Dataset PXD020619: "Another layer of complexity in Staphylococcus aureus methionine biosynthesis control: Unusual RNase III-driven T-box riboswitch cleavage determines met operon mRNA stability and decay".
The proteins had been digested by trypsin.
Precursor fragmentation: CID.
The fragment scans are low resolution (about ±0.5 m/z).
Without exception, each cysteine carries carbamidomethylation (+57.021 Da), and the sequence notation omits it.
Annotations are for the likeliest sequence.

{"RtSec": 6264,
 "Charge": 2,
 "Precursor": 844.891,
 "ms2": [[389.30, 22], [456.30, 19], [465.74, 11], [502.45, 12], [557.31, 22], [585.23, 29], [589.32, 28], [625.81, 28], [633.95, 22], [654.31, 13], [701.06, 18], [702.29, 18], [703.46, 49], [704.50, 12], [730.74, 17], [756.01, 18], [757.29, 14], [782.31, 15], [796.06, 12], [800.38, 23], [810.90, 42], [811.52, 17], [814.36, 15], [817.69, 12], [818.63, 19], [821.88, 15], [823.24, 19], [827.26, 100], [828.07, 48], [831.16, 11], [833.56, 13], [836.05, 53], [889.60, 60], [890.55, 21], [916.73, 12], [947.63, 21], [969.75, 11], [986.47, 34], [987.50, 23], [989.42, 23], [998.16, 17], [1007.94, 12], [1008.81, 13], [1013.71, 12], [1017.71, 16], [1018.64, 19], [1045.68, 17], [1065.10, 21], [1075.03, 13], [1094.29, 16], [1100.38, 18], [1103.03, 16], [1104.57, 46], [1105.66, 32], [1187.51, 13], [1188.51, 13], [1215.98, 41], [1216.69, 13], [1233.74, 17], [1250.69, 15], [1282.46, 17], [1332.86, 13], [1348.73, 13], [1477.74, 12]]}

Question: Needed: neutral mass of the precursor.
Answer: 1687.767 Da, i.e. (m/z − 1.00728) × 2.

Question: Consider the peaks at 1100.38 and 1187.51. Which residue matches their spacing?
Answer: A gap of 87.13 fits serine (S), residue mass 87.03.

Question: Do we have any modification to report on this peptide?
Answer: Yes. To be listed: an acetaldehyde adduct on the N-terminus.

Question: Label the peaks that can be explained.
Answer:
y7	889.60
p-H2O(2+)	836.05
y6	703.46
y9	1104.57
b8	986.47
y9+i	1105.66
b5	585.23
y5	589.32
b8+i	987.50
b7	800.38
y3	389.30
a5	557.31
y7+i	890.55
b4	456.30
b9	1100.38
y10	1233.74
y8	1017.71
b7-H2O	782.31
b10	1187.51
y11	1348.73
b6-H2O	654.31
y6+i	704.50
y12	1477.74
y4	502.45

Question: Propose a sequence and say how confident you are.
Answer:
1. (+26.02)-ANEDESQWNSLLEK [strong, 85%]
2. none of these [very weak, 15%]